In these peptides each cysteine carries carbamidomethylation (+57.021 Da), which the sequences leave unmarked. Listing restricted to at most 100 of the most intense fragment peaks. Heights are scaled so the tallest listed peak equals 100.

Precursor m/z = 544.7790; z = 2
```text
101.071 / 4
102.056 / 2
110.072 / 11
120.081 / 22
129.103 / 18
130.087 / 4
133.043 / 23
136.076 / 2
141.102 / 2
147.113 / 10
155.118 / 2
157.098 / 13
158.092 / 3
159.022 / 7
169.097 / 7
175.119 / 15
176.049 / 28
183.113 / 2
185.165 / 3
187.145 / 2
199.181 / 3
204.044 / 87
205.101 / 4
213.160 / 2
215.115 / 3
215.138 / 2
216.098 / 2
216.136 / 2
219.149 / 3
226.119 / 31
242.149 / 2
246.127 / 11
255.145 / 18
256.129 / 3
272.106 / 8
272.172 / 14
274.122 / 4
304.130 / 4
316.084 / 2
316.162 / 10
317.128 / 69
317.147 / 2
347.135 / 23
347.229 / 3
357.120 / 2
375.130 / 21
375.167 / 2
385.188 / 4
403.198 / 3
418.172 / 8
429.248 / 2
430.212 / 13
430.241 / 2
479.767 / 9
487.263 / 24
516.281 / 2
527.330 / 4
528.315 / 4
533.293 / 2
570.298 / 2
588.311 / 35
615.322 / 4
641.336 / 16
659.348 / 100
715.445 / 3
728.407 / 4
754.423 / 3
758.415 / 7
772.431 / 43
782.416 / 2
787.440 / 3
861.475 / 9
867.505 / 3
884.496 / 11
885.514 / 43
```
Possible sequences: {"[Carbamyl]-CLIATGGTPR": "fairly high, 90%"}
PTMs: carbamylation on the N-terminus
Matched intensity: 62%
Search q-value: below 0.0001
Organism: Mus musculus
Ions assigned:
175.12: y1
272.17: y2
430.24: y4
487.26: y5
588.31: y6
659.35: y7
772.43: y8
885.51: y9
204.04: b1
317.13: b2
430.21: b3
158.09: y1-NH3
255.15: y2-NH3
570.30: y6-H2O
641.34: y7-H2O
754.42: y8-H2O
867.51: y9-H2O
176.05: a1
216.10: int(TGG)
256.13: int(GTP)
317.15: int(TGGT)
133.04: imm(C(cam))

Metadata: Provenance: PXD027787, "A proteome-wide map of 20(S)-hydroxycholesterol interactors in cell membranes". Sampled organism(s): Mus musculus. Sample details: strain: NIH3T3; material: cell lysate; extract: biotinylated 20(S)-hydroxycholesterol probe pulldown. The protein sample was treated with trypsin for digestion. Fragmentation technique: HCD.